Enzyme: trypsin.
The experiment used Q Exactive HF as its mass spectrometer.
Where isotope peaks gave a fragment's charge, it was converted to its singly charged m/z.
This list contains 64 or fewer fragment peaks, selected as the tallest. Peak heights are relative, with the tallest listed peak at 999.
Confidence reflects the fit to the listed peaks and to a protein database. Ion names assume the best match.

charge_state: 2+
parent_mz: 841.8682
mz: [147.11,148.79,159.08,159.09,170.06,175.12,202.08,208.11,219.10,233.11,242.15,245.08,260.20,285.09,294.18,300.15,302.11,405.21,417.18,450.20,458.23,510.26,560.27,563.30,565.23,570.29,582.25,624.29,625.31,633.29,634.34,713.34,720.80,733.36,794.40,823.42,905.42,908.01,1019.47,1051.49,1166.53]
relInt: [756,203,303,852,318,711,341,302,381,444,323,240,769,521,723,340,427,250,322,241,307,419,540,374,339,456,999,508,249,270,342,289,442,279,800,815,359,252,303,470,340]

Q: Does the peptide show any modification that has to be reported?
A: No reportable modification.

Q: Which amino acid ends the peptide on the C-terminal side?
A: Lysine, i.e. K.

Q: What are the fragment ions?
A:
147.11 → y1
159.09 → imm(W)
294.18 → y2
302.11 → b2
405.21 → y3-H2O
510.26 → y4
624.29 → y5
794.40 → y7
905.42 → y8-NH3
1051.49 → y9
1166.53 → y10

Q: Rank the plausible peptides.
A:
#1 WDTNDEQGLNSEFK: 99%

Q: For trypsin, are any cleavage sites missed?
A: It has none.